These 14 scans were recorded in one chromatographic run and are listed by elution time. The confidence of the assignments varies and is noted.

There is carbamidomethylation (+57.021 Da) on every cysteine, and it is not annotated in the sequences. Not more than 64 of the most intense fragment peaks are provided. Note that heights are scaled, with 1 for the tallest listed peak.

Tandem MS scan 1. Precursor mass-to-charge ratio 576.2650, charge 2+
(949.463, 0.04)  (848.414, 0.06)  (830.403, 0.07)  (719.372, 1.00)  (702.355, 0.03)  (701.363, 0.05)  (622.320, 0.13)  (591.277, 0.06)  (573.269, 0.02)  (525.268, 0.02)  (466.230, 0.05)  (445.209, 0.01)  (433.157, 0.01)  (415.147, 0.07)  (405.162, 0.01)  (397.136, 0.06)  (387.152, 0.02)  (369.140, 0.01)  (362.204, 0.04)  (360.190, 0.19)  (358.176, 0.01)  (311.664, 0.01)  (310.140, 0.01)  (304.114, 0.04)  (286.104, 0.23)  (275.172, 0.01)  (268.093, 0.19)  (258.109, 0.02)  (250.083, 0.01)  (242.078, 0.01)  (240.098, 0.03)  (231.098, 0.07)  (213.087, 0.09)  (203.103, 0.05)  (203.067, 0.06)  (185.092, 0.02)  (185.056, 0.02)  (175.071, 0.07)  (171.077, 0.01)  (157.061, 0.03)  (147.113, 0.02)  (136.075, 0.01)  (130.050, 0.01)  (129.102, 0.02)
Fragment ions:
147.113: y1
275.172: y2
362.204: y3
525.268: y4
622.320: y5
311.664: y5^2
719.372: y6
360.190: y6^2
848.414: y7
949.463: y8
203.067: b2
304.114: b3
433.157: b4
129.102: y1-18
701.363: y6-18
830.403: y7-18
466.230: y8-18^2
185.056: b2-18
286.104: b3-18
415.147: b4-18
175.071: a2
405.162: a4
203.103: TE-28 internal
213.087: TE-18 internal
231.098: TE internal
358.176: PPY internal
445.209: PPYS internal
573.269: PPYSQ internal
136.075: Imm-Y
Putative peptide: DSTEPPYSQK (0.99)
Source protein: Elongation factor 1-alpha 1 (Eef1a1, P10126)
Residues whose order the peaks leave open: D1-S2

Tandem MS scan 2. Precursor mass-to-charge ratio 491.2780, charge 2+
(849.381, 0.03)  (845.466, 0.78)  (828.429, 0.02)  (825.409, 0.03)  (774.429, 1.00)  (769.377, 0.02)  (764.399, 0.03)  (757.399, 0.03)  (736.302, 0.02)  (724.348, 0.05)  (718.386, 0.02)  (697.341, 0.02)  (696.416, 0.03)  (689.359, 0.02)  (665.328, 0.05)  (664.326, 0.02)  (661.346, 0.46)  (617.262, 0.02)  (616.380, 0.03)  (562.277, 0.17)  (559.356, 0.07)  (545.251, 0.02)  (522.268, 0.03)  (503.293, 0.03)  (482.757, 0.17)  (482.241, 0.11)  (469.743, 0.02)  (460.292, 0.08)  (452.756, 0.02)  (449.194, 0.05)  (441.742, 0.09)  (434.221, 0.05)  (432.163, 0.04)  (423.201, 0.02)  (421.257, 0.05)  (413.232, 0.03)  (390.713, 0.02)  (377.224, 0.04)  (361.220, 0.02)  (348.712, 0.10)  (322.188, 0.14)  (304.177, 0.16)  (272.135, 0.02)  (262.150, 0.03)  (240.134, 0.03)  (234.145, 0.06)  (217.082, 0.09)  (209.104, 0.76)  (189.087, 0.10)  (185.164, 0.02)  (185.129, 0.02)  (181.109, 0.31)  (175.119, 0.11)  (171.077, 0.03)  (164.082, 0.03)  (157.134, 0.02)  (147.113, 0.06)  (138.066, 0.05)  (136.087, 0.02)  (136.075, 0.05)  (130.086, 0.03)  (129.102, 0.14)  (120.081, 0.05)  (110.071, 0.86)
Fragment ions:
175.119: y1
361.220: y3
460.292: y4
559.356: y5
696.416: y6
348.712: y6^2
413.232: y7^2
441.742: y8^2
423.201: b4
522.268: b5
129.102: a2
110.071: Imm-H
Putative peptide: VGEHVVSVR (0.95)
Source protein: Filamin-C (Flnc, Q8VHX6)
Residues whose order the peaks leave open: S7-V8

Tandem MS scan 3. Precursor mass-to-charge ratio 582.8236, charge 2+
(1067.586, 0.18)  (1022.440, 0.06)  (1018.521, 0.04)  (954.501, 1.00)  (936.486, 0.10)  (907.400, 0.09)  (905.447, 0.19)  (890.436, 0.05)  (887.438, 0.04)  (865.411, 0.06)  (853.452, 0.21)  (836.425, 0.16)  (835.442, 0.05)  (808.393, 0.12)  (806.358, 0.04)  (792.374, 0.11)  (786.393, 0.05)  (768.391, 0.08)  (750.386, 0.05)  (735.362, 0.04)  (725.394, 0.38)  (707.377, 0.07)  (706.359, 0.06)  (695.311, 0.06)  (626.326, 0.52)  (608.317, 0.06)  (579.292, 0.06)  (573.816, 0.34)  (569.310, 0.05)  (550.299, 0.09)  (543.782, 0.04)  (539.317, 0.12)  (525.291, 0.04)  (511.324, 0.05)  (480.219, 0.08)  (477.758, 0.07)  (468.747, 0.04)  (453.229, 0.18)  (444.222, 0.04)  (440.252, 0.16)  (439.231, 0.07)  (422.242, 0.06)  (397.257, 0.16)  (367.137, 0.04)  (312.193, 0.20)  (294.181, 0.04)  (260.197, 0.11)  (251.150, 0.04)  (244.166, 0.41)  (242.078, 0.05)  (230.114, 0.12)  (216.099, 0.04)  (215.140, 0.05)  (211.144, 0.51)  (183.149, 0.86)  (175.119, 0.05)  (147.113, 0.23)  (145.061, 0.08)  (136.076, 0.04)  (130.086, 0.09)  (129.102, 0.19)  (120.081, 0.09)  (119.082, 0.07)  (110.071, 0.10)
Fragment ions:
147.113: y1
260.197: y2
397.257: y3
569.310: y5
626.326: y6
725.394: y7
853.452: y8
954.501: y9
477.758: y9^2
1067.586: y10
211.144: b2
312.193: b3
440.252: b4
539.317: b5
768.391: b8
905.447: b9
453.229: b9^2
1018.521: b10
129.102: y1-18
130.086: y1-17
608.317: y6-18
707.377: y7-18
835.442: y8-18
836.425: y8-17
936.486: y9-18
468.747: y9-18^2
525.291: y10-18^2
294.181: b3-18
422.242: b4-18
750.386: b8-18
887.438: b9-18
444.222: b9-18^2
183.149: a2
511.324: a5
573.816: prec-18^2
215.140: LT internal
230.114: TQ internal
251.150: HI internal
367.137: GGDH internal
110.071: Imm-H
Putative peptide: PLTQVGGDHIK (0.99)
Source protein: Filamin-B (Flnb, Q80X90)
Residues whose order the peaks leave open: G7-D8

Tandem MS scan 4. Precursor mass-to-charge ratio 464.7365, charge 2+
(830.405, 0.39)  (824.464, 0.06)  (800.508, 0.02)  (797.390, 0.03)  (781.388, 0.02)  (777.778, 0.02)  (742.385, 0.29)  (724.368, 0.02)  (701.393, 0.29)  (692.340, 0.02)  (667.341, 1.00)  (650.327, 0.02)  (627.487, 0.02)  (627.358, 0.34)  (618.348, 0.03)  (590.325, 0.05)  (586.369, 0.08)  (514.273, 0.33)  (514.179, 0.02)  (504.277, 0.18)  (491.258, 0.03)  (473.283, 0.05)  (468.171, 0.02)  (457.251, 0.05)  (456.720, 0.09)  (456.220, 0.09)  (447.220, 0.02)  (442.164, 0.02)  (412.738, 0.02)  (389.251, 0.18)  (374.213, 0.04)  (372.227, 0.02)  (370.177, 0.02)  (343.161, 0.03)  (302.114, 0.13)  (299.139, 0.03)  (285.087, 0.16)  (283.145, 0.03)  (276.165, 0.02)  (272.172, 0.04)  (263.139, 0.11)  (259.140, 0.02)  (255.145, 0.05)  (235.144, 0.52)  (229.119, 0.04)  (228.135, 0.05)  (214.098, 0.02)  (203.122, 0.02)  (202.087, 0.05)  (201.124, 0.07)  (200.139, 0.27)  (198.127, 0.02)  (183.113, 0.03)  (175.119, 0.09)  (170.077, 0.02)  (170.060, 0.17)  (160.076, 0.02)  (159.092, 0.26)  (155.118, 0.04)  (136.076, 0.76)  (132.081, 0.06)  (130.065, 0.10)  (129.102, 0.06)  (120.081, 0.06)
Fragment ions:
175.119: y1
272.172: y2
457.251: y4
514.273: y5
627.358: y6
742.385: y7
302.114: b2
255.145: y2-17
724.368: y7-18
456.220: prec-17^2
228.135: IGG internal
343.161: DIGG internal
159.092: Imm-W
456.720: prec-17^2 iso1
Putative peptide: WDIGGQPR (0.99)
Residues whose order the peaks leave open: G5-Q6

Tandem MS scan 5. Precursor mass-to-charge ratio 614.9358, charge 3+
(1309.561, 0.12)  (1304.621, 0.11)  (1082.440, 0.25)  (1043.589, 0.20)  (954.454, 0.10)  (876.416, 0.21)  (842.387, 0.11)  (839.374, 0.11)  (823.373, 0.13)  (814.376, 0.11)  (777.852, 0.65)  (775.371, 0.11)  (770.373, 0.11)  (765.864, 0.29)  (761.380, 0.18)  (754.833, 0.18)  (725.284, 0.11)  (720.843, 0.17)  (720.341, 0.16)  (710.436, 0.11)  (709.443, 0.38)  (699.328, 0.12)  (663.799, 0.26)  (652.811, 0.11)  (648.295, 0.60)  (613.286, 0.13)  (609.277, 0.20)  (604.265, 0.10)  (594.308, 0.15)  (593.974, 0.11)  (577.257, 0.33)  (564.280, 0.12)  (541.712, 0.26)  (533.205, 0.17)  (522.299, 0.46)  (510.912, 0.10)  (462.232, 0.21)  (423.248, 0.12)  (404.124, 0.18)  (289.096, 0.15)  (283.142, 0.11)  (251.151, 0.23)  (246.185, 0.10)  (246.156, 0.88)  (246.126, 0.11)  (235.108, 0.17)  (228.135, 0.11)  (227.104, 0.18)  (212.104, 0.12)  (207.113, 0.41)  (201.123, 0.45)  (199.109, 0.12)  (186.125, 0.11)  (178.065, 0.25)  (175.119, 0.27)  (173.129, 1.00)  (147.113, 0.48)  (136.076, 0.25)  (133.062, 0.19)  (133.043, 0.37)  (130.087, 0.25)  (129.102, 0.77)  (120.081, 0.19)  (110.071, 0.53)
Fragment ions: no ion series assigned
Putative peptide: unknown

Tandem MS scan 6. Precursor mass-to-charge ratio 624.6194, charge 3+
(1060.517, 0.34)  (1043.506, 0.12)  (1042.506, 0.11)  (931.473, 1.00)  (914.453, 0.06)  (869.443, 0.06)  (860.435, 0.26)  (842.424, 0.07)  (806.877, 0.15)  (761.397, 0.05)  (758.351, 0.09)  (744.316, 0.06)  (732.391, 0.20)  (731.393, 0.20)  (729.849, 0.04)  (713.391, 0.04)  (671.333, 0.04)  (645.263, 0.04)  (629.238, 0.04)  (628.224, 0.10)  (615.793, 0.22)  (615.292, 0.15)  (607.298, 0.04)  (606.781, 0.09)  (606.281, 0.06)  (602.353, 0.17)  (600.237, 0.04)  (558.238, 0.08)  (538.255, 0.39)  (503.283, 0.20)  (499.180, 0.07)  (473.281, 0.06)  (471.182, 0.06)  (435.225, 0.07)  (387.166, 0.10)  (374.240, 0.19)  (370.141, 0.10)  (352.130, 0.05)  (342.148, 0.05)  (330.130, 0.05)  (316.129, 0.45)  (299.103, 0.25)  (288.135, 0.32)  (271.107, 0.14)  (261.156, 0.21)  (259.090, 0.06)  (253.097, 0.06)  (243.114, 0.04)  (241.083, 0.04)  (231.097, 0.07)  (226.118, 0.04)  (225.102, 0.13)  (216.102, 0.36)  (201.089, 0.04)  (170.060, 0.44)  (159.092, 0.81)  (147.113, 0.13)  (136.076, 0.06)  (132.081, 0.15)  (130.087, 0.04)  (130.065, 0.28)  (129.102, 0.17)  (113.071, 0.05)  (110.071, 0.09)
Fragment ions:
473.281: y5
732.391: y7
869.443: y8
435.225: y8^2
729.849: y13^2
758.351: y14^2
806.877: y15^2
538.255: y15^3
259.090: b2
241.083: b2-18
231.097: a2
110.071: Imm-H
Putative peptide: EEPGCCVAVHCVAGLGR isolated at M+1 (0.85); else anything else (0.15)
Source protein: Protein tyrosine phosphatase type IVA 2 (Ptp4a2, O70274)
Residues whose order the peaks leave open: C5-V9, C11-V12, A13-R17

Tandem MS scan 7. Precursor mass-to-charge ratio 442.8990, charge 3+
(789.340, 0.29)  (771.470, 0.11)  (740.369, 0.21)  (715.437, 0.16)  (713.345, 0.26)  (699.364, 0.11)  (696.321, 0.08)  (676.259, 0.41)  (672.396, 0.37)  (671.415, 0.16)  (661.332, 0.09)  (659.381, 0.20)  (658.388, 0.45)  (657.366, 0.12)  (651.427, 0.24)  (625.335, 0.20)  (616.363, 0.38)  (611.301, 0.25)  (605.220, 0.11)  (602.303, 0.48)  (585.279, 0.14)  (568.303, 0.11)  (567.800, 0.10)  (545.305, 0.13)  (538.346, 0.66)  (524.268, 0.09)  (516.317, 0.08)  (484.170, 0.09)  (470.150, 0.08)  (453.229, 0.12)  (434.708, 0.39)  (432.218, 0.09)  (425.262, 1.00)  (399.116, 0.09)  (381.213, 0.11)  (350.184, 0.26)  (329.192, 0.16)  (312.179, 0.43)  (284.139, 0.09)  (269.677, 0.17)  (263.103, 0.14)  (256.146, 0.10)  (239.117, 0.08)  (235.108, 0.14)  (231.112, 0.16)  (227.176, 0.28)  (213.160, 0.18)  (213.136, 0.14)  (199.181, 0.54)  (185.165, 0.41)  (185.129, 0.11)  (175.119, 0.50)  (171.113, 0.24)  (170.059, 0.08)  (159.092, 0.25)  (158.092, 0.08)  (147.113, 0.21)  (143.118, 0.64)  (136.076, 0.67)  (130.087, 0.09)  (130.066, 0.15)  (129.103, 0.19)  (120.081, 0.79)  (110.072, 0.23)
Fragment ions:
175.119: y1
312.179: y2
425.262: y3
213.136: y3^2
538.346: y4
269.677: y4^2
651.427: y5
605.220: b6
676.259: b7
789.340: b8
158.092: y1-17
110.072: Imm-H
136.076: Imm-Y
Putative peptide: GYSD(-h2o)EAALILHR (0.35); else GYS(-h2o)DEAALILHR (0.35); else GYSDE(-h2o)AALILHR (0.20); else anything else (0.10)
Source protein: Alpha-mannosidase 2 (Man2a1, P27046)

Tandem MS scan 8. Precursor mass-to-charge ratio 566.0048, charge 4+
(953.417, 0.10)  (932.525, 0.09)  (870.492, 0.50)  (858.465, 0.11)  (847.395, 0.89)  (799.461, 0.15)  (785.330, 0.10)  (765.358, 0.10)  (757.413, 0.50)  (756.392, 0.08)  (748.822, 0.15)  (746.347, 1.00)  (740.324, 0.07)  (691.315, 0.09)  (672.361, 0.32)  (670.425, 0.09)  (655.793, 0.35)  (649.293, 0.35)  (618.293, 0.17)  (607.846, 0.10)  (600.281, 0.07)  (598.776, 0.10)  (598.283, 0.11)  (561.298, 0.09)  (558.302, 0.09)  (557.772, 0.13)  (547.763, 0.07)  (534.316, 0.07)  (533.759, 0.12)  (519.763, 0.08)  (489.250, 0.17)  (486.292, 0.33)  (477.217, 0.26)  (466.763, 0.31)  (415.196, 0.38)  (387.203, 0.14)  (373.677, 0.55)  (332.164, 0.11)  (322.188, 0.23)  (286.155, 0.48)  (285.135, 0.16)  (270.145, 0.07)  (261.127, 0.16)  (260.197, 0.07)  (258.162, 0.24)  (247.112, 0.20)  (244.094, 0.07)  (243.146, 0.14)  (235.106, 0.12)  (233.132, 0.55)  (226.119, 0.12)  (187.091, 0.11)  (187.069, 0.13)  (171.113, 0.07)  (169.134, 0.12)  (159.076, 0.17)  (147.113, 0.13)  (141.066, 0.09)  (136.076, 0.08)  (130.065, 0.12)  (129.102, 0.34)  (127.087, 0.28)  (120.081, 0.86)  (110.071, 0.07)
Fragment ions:
247.112: y2
489.250: y4
618.293: y5
765.358: y6
285.135: b2
785.330: b6
953.417: b8
477.217: b8^2
533.759: b9^2
598.283: b10^2
655.793: b11^2
691.315: b12^2
748.822: b13^2
600.281: y5-18
110.071: Imm-H
120.081: Imm-F
Putative peptide: FHEFHSPALEDADFENKPM (0.99)
Source protein: EH domain-containing protein 4 (Ehd4, Q9EQP2)
Residues whose order the peaks leave open: F1-H2, E3-S6, P7-A8, N16-K17, P18-M19

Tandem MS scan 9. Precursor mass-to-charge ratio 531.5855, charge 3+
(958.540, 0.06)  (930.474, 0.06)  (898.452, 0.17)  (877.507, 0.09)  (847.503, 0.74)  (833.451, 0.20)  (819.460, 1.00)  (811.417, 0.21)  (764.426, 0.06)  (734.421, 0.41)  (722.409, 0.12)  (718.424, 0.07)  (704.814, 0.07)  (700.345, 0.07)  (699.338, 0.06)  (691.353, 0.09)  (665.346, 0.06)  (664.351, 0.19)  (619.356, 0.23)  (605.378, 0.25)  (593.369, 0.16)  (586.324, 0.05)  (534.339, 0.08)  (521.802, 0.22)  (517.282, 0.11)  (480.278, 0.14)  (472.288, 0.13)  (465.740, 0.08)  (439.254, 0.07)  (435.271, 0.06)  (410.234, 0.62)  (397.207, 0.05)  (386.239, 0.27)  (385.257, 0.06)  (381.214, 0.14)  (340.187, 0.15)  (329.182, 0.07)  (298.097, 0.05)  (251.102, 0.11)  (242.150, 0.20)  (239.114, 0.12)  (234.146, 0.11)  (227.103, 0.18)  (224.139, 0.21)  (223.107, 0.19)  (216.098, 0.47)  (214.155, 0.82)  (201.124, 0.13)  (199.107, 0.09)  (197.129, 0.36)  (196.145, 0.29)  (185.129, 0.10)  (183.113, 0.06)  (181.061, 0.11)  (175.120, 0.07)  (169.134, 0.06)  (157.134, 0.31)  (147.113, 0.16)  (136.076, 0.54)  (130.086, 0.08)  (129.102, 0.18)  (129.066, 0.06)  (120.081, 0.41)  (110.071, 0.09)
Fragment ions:
147.113: y1
691.353: y6
704.814: y11^2
185.129: b2
129.102: y1-18
130.086: y1-17
201.124: y2-17
157.134: a2
110.071: Imm-H
120.081: Imm-F
Putative peptide: ALCHFCIDMLNAK (0.30); else anything else (0.70)

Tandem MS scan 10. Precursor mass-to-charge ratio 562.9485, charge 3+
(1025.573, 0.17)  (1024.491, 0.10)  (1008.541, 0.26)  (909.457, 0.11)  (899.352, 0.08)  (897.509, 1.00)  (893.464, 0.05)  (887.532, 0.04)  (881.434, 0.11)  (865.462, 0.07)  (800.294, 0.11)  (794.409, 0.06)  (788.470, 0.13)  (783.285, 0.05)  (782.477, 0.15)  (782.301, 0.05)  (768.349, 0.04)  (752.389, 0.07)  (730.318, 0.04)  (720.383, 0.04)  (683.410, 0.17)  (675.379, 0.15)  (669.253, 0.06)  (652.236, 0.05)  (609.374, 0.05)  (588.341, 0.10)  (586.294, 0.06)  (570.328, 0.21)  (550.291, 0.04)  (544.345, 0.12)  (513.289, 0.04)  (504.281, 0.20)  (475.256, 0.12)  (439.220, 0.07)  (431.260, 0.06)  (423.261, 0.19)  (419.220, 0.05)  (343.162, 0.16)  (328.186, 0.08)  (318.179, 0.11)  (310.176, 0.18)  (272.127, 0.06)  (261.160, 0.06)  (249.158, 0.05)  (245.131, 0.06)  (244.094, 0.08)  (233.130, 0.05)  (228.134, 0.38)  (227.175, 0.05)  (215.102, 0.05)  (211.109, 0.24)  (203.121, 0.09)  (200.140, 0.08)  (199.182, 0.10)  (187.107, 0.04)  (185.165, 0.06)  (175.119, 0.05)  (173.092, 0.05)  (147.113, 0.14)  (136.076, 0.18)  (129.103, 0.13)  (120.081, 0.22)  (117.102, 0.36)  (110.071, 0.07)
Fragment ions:
147.113: y1
261.160: y2
318.179: y3
431.260: y4
544.345: y5
675.379: y6
788.470: y7
887.532: y8
669.253: b6
800.294: b7
899.352: b8
129.103: y1-18
652.236: b6-17
782.301: b7-18
783.285: b7-17
110.071: Imm-H
Putative peptide: QHSN(deam)SNMVIMLIGNK (0.55); else QHSNSN(deam)MVIMLIGNK (0.40); else Q(deam)HSNSNMVIMLIGNK (0.05)
Source protein: Ras-related protein Rab-2A (Rab2a, P53994)

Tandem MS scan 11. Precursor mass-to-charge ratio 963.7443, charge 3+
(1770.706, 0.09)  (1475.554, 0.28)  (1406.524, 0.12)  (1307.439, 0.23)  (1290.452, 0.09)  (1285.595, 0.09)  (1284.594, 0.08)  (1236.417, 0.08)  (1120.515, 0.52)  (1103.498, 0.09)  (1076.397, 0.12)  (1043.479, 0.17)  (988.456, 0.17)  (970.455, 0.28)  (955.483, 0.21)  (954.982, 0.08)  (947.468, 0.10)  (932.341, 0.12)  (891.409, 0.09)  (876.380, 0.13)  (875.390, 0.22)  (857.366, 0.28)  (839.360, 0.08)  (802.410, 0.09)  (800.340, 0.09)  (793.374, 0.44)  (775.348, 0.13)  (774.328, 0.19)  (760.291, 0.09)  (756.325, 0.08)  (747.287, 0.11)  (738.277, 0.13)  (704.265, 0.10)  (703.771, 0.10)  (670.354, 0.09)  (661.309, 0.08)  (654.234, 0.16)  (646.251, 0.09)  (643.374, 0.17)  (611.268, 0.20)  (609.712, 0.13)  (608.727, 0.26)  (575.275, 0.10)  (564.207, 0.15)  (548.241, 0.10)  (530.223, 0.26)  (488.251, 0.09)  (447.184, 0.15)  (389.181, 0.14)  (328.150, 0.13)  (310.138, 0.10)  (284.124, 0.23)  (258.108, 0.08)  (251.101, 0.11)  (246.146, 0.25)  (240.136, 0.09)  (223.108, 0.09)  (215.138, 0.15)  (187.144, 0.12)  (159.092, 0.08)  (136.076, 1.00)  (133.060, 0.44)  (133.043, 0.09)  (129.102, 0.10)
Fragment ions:
133.060: y1
246.146: y2
793.374: y7
1120.515: y10
646.251: b5
760.291: b6
932.341: b8
1076.397: b10
1236.417: b11
1406.524: b13
775.348: y7-18
1103.498: y10-17
1290.452: b12-17
1475.554: b14-18
215.138: a2
223.108: SY-28 internal
251.101: SY internal
284.124: EPG internal
310.138: PTE-18 internal
328.150: PTE internal
447.184: PGEY internal
611.268: PTEPGE internal
133.043: Imm-C(cam)
136.076: Imm-Y
Putative peptide: IECQDNGDGSCAVSYLPTEPGEYTIN (0.90)
Source protein: Filamin-C (Flnc, Q8VHX6)
Residues whose order the peaks leave open: I1-D5, G7-D8, G9-S10, A12-V13, S14-L16, P17-E19, P20-T24

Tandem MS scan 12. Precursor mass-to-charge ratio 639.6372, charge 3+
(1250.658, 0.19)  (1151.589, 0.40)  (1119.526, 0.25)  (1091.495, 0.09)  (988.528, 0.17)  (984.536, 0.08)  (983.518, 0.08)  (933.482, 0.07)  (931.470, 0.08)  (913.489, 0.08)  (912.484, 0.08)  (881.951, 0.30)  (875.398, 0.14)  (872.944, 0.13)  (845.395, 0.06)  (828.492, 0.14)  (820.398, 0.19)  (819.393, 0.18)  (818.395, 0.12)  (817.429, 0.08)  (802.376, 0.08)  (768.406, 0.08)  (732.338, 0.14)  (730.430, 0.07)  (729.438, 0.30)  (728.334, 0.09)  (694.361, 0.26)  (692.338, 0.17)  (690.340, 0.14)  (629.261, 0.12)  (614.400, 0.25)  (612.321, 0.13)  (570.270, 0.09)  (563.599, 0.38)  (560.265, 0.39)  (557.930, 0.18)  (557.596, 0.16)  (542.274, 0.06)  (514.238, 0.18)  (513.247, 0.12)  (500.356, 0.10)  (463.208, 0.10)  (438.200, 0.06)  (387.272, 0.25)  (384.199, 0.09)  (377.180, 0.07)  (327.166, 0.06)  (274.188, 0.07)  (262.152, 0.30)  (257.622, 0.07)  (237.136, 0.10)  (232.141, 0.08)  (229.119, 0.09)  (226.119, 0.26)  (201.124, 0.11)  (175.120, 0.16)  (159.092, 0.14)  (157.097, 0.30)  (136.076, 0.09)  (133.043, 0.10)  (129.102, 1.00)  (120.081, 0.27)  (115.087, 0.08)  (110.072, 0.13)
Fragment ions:
175.120: y1
262.152: y2
377.180: y3
514.238: y4
257.622: y4^2
629.261: y5
728.334: y6
875.398: y7
438.200: y7^2
1119.526: y9
560.265: y9^2
732.338: y12^2
563.599: y14^3
229.119: b2
201.124: a2
327.166: PQT internal
570.270: PQTGW internal
110.072: Imm-H
120.081: Imm-F
159.092: Imm-W
Putative peptide: IDPQTGWPFFVDHN(deam)SR (0.99)
Source protein: BAG family molecular chaperone regulator 3 (Bag3, Q9JLV1)
Residues whose order the peaks leave open: I1-D2, P3-Q4, T5-W7, P8-F9

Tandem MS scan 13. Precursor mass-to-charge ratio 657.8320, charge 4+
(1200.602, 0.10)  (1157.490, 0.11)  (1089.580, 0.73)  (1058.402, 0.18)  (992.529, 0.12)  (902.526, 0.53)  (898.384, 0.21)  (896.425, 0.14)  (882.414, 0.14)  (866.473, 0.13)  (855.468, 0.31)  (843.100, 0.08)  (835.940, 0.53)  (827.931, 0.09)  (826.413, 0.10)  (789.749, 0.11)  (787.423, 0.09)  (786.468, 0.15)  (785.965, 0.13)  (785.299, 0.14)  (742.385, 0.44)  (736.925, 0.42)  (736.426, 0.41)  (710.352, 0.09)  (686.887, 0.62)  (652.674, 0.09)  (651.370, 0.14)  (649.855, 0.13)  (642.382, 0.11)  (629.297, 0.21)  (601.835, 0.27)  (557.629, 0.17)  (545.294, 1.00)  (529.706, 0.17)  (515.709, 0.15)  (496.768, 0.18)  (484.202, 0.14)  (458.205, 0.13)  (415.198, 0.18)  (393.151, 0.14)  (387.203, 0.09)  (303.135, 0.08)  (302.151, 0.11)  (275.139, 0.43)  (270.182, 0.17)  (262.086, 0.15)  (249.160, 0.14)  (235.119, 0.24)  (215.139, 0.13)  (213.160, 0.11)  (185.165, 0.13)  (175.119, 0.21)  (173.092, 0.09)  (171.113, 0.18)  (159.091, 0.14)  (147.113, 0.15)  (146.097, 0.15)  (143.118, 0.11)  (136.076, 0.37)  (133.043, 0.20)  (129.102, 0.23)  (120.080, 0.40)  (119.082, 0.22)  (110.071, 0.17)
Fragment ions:
175.119: y1
629.297: y7
742.385: y8
855.468: y9
992.529: y10
496.768: y10^2
1089.580: y11
545.294: y11^2
601.835: y12^2
651.370: y13^2
686.887: y14^2
736.426: y15^2
785.965: y16^2
789.749: y22^3
843.100: y23^3
262.086: b2
785.299: b6
393.151: b6^2
898.384: b7
1058.402: b8
529.706: b8^2
143.118: VA-28 internal
171.113: VA internal
185.165: VL-28 internal
213.160: VL internal
235.119: PH internal
270.182: VVA internal
110.071: Imm-H
133.043: Imm-C(cam)
736.925: y15^2 iso1
786.468: y16^2 iso1
Putative peptide: TCEEHQLCVVAVLPHILDT(-h2o)GAAGR (0.55); else TCEEHQLCVVAVLPHILD(-h2o)TGAAGR (0.30); else anything else (0.15)
Source protein: Protein disulfide-isomerase A6 (Pdia6, Q922R8)

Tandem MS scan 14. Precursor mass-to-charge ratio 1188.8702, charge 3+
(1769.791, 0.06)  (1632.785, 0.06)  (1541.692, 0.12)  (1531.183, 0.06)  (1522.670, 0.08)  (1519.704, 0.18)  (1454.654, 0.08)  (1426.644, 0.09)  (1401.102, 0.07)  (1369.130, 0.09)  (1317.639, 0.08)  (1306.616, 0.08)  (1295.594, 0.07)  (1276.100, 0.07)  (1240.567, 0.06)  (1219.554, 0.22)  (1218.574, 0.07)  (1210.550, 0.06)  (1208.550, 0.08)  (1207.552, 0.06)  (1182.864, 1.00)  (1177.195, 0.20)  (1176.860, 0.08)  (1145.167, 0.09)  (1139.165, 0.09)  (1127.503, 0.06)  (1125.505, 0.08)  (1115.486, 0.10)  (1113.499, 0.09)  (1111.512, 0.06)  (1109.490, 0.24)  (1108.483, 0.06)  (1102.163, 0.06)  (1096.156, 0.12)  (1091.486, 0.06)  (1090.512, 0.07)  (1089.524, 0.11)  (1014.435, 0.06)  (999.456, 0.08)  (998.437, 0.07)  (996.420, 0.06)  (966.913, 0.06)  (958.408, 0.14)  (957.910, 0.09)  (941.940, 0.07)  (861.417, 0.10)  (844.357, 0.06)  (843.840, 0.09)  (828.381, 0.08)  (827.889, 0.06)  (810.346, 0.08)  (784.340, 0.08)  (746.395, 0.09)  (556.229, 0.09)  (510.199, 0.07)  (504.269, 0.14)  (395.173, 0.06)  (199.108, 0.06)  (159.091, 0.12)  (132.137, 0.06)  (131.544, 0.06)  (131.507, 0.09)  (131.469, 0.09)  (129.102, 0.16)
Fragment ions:
504.269: y4
746.395: y6
861.417: y7
1089.524: y9
1218.574: y10
1317.639: y11
1454.654: y12
1541.692: y13
827.889: y14^2
1769.791: y15
941.940: y16^2
999.456: y17^2
1219.554: y21^2
1276.100: y22^2
1369.130: y24^2
1426.644: y25^2
1113.499: y29^3
1127.503: b10
784.340: b14^2
1531.183: b27^2
1210.550: y21-18^2
395.173: b3-18
510.199: b4-18
810.346: b7-18
996.420: b9-18
1109.490: b10-18
1306.616: b12-17
1115.486: b20-18^2
1401.102: b25-18^2
1522.670: b27-17^2
199.108: a2
1182.864: prec-18^3
556.229: PVEDD internal
159.091: Imm-W
Putative peptide: EPWDGKDGELPVEDDIDLSDVELDDLEKDEL with a sodium ion in place of a proton (+21.982 Da) (unlocalised) (0.90)
Source protein: Protein disulfide-isomerase A6 (Pdia6, Q922R8)

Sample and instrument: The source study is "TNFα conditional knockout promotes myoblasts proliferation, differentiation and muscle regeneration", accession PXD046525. The sample comes from Mus musculus. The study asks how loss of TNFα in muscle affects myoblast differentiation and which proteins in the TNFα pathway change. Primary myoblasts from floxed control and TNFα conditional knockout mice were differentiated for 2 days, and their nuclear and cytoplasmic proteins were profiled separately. Recorded for this sample: material: primary myoblasts; genotype: floxed control (Tnf flox); time: 2 days differentiation; extract: cytoplasmic protein fraction. Cleaved with trypsin. For these measurements the instrument was Orbitrap Exploris 480 and fragmentation was done by HCD.